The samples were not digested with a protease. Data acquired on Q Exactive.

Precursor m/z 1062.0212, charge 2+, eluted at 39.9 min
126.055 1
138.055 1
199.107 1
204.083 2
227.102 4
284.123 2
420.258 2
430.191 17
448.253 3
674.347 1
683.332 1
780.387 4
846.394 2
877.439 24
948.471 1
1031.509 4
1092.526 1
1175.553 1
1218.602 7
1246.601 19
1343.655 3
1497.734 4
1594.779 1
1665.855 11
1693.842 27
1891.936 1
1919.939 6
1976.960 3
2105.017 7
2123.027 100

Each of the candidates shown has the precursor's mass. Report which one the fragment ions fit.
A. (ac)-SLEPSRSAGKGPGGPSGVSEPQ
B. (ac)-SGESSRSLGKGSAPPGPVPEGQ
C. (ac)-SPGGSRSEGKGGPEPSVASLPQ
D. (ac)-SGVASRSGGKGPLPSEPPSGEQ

Best fit: B

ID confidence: confident, 99%
Fragment assignments: 430.191 y4 | 683.332 y7 | 780.387 y8 | 877.439 y9 | 948.471 y10 | 1092.526 y12 | 846.394 b8 | 1031.509 b10 | 1175.553 b12 | 1246.601 b13 | 1343.655 b14 | 1497.734 b16 | 1594.779 b17 | 1693.842 b18 | 1919.939 b20 | 1976.960 b21 | 1218.602 a13 | 1665.855 a18 | 1891.936 a20 | 2123.027 prec | 199.107 internal PE-CO | 227.102 internal PE | 284.123 internal PEG | 448.253 internal PPGPV